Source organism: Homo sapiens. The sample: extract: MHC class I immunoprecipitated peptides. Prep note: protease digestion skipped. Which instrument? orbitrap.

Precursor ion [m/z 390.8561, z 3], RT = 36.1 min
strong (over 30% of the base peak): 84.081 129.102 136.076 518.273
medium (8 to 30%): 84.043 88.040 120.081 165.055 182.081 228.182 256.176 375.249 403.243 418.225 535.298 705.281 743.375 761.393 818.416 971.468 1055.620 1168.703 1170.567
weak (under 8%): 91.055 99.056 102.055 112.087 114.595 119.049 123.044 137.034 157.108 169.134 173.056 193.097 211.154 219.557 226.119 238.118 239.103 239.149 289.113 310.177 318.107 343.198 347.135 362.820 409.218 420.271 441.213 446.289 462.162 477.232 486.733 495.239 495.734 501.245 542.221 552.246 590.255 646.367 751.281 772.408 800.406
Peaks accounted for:
y1: 182.081
y2: 239.103
b2: 256.176
b3: 403.243
b4: 518.273
b5: 646.367
b6: 761.393
b7: 818.416
b9++: 495.239
y7-NH3: 751.281
b2-NH3: 239.149
b2-NH3++: 120.081
b4-NH3: 501.245
b6-H2O: 743.375
b7-H2O: 800.406
b9-H2O: 971.468
b9-NH3++: 486.733
a2: 228.182
a3: 375.249
int DG: 173.056
immonium K-NH3: 84.081
immonium D: 88.040
immonium R-NH3: 112.087
immonium Y: 136.076
Suggested sequence: RVFDKDGNGY (99%)
Modifications: none | Calculated monoisotopic mass: 1169.5465 Da | Precursor error: -0.1 ppm | Intensity explained: 61% | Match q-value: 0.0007 | Protein match: Calmodulin-1 (CALM1, P0DP23) | Protein positions: 91-100 | Protein's organism: Homo sapiens | Observed mass: 1169.546 Da | Stretches of unproven order: R1-V2